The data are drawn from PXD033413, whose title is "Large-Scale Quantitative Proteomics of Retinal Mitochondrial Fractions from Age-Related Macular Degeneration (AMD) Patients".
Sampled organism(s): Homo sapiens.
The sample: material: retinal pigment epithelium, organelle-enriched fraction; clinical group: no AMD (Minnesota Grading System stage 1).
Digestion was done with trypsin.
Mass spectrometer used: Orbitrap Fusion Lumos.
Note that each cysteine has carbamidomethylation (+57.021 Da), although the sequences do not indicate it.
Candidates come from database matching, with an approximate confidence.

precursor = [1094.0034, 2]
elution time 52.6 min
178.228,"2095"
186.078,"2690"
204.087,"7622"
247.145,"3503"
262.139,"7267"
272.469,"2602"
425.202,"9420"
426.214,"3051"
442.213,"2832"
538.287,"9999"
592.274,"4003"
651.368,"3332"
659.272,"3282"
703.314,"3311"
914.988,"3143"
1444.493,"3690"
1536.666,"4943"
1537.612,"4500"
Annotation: y2+ at 262.139, y3+ at 425.202, y4+ at 538.287, y5+ at 651.368, b5+ at 592.274, b13++ at 703.314, b12-NH3++ at 659.272
Matches:
- KGQYDGQEAQNDAMILYDK (90%)
Precursor mass error: -1.3 ppm
Share of listed intensity explained: 50%
Cleavages seen: 6 of 18
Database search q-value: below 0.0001
Protein: A-kinase anchor protein 10, mitochondrial (AKAP10, O43572)